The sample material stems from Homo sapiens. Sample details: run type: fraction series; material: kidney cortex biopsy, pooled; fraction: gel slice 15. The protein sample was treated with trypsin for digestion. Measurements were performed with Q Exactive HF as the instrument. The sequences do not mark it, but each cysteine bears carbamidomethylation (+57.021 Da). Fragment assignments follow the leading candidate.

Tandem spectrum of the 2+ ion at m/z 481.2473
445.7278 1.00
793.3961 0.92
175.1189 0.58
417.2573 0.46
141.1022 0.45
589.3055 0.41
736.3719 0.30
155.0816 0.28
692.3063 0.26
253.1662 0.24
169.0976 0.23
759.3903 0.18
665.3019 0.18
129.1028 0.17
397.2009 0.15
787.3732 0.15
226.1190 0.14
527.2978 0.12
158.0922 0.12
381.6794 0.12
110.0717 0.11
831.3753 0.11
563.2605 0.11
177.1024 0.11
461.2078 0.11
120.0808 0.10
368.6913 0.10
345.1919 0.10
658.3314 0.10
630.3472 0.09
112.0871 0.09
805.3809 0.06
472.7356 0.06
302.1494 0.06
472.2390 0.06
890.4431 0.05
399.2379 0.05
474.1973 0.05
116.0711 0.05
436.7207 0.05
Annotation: 175.1189: y1 | 563.2605: y4 | 692.3063: y5 | 399.2379: b3 | 527.2978: b4 | 658.3314: b5 | 787.3732: b6 | 158.0922: y1-NH3 | 831.3753: y6-NH3 | 253.1662: b2-NH3 | 472.2390: parent-H2O++ | 472.7356: parent-NH3++ | 112.0871: imm R-NH3
Leading candidate: LREQMER - fairly high, 95%
Mods: none | Formula: C38H68N14O13S | Monoisotopic mass: 960.4811 Da | Explained intensity: 25% | Cleavages seen: 5 of 6 | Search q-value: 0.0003 | Taxon: Homo sapiens | Order taken from the database: L1-R2
Apparently also in the isolation window: APGFGDNRK, 2+, precursor 481.25. Ions: 169.0976: b2 | 226.1190: b3 | 417.2573: y3 | 589.3055: y5 | 736.3719: y6 | 793.3961: y7 | 890.4431: y8